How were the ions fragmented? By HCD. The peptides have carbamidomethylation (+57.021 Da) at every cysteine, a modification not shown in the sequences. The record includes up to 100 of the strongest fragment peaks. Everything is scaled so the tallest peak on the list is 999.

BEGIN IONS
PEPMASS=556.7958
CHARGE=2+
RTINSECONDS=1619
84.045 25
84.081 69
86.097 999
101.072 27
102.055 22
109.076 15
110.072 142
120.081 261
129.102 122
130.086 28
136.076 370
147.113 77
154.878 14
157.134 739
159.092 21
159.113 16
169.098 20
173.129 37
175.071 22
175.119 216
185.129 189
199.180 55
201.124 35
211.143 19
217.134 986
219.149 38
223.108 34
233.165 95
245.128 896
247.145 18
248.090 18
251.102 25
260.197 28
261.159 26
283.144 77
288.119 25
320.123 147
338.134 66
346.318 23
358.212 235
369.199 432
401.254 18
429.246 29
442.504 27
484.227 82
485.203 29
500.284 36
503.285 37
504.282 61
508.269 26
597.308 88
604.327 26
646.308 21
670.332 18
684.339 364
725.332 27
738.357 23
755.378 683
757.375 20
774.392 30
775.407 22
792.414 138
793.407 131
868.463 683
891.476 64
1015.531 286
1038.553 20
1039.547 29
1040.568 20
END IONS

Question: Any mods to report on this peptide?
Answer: No modifications to list.

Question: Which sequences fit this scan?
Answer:
  PFLASLDGHR, 99%

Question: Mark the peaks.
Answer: {"86.10": "imm. L/I", "217.13": "a2", "245.13": "b2", "157.13": "internal LA-CO", "755.38": "y7", "868.46": "y8", "369.20": "y3", "684.34": "y6", "1015.53": "y9", "120.08": "imm. F", "358.21": "b3", "175.12": "y1", "185.13": "internal LA", "110.07": "imm. H", "233.17": "internal FL-CO", "597.31": "y5", "484.23": "y4", "173.13": "internal SL-CO", "201.12": "internal SL", "429.25": "b4", "508.27": "y9(2+)", "261.16": "internal FL", "738.36": "y7-NH3", "401.25": "a4"}

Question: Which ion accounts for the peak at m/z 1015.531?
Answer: The m/z 1015.531 peak is y9, meaning the last 9 residues (FLASLDGHR), charge 1+.